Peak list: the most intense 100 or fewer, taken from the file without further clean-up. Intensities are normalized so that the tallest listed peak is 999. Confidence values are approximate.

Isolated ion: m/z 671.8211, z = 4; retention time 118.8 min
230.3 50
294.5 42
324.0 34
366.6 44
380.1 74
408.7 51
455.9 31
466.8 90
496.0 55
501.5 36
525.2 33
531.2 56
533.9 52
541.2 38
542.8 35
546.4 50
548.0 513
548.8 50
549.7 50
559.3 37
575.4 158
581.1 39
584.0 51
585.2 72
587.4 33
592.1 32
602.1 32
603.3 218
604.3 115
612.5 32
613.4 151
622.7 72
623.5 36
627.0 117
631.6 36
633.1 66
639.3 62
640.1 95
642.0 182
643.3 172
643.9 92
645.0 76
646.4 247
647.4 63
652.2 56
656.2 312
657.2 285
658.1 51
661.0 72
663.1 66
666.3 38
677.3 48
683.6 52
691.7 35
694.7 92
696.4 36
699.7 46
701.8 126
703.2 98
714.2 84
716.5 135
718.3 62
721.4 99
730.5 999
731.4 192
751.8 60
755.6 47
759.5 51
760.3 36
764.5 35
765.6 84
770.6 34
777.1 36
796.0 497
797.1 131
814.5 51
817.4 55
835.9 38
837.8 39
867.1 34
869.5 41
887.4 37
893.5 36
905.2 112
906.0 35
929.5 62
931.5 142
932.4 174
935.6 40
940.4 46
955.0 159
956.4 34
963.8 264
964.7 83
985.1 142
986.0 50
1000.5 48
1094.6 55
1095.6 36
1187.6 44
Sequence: (+229.16)-VVM(+15.99)ALGDYMGASC(+57.02)HAC(+57.02)IGGTNVR
Reliability: 0.99
Could also be: -
Error: +0.4 ppm | Explained intensity: 44% | Cleavages seen: 12 of 22 | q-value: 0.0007 | Observed mass: 2683.255 Da | Order not shown by the fragments: V1-M3, G6-D7, S12-A15, G19-R23
Fragment matches:
546.4,y5
548.0,b8(2+)
575.4,b3
603.3,y6
604.3,y6 M+1
613.4,b9(2+)
646.4,b4
647.4,b4 M+1
666.3,y12(2+)
701.8,y13(2+)
716.5,y7
730.5,y14(2+)
759.5,b5
796.0,y15(2+)
905.2,b15(2+)
929.5,y9-H2O
931.5,b7
963.8,y18(2+)
985.1,b16(2+)
1094.6,b8
1095.6,b8 M+1

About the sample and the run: Origin (species): Homo sapiens. For digestion, trypsin was used. Run on Orbitrap Fusion, fragmented with CID. Fragment m/z values are accurate only to about 0.5.